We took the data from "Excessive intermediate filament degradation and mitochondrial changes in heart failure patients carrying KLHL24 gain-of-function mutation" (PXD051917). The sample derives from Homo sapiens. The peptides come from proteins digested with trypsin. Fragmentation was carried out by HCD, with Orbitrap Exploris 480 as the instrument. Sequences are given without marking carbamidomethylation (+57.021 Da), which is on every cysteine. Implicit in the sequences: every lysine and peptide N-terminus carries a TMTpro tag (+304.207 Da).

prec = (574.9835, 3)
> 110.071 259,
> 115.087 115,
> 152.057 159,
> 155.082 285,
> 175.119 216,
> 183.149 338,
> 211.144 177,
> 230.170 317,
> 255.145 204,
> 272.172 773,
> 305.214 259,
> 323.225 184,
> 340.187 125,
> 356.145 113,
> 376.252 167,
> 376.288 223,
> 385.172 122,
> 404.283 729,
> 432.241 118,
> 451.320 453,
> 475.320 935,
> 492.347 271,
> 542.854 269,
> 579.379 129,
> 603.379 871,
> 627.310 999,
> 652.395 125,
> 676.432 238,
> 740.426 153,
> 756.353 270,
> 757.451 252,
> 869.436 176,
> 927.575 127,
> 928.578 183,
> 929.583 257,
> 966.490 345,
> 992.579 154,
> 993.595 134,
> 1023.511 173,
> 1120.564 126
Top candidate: VAQPGPLEPEEPR
Posterior probability: 99%
Chemical formula: C70[13C]7H124N18[15N]2O24 | Theoretical neutral mass: 1721.9273 Da | Error: +0.8 ppm | Matched intensity: 67% | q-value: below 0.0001 | Residues the ladder does not order: P9-E11
Ion assignments:
155.082: int. PG
175.119: y1
183.149: int. PL-CO
211.144: int. PL
255.145: y2-NH3
272.172: y2
305.214: whole tag
340.187: int. PLE
356.145: int. EPE
376.288: a1
404.283: b1
475.320: b2
603.379: b3
627.310: y5
740.426: b5-NH3
756.353: y6
757.451: b5
869.436: y7
966.490: y8
1023.511: y9
1120.564: y10